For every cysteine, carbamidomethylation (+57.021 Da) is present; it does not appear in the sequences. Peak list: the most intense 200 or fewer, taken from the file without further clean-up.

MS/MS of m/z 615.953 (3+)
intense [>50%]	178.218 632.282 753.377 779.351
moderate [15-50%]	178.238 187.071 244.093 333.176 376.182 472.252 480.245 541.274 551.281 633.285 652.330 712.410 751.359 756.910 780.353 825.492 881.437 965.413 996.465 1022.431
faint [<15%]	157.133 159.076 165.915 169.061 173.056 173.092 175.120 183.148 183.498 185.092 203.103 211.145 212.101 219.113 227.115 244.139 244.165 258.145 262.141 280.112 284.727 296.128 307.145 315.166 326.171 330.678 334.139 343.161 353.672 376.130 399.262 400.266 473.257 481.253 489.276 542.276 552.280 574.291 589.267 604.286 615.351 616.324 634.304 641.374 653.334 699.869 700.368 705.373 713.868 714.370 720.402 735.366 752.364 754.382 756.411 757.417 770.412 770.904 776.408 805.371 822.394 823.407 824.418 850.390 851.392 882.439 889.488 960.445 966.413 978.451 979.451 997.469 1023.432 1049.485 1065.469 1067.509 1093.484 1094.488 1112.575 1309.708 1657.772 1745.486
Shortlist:
1) SRIDCFADGATTAFGEK: secure
Calculated mass: 1844.8363 Da
Explained intensity: 58%
Measured neutral mass: 1844.837 Da
Cleavage: one end was not made by the enzyme
Peak assignments:
AD-CO internal 159.076
DG internal 173.056
AT internal 173.092
TT-H2O internal 185.092
AD internal 187.071
TT internal 203.103
FA internal 219.113
b2-NH3 227.115
ADG internal 244.093
b2 244.139
y2-H2O 258.145
y3-H2O 315.166
y3 333.176
FAD internal 334.139
b4 472.252
b4 iso1 473.257
y4 480.245
y5 551.281
y5 iso1 552.280
a5 604.286
b5 632.282
b5 iso1 633.285
y6 652.330
y6 iso1 653.334
y7-H2O 735.366
a6 751.359
a6 iso1 752.364
y7 753.377
y7 iso1 754.382
b6 779.351
b6 iso1 780.353
a7 822.394
y8 824.418
b7 850.390
b7 iso1 851.392
y9 881.437
y9 iso1 882.439
b8 965.413
b8 iso1 966.413
y10-H2O 978.451
y10-H2O iso1 979.451
y10 996.465
y10 iso1 997.469
b9 1022.431
b9 iso1 1023.432
y11-H2O 1049.485
y11 1067.509
b10 1093.484

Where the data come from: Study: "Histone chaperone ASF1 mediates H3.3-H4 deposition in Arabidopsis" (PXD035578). Species: Arabidopsis thaliana. Experimental condition: strain: Col-0; method: IP-MS, 140 min gradient, Orbitrap. Digestion protease: trypsin. Fragmentation was done with HCD.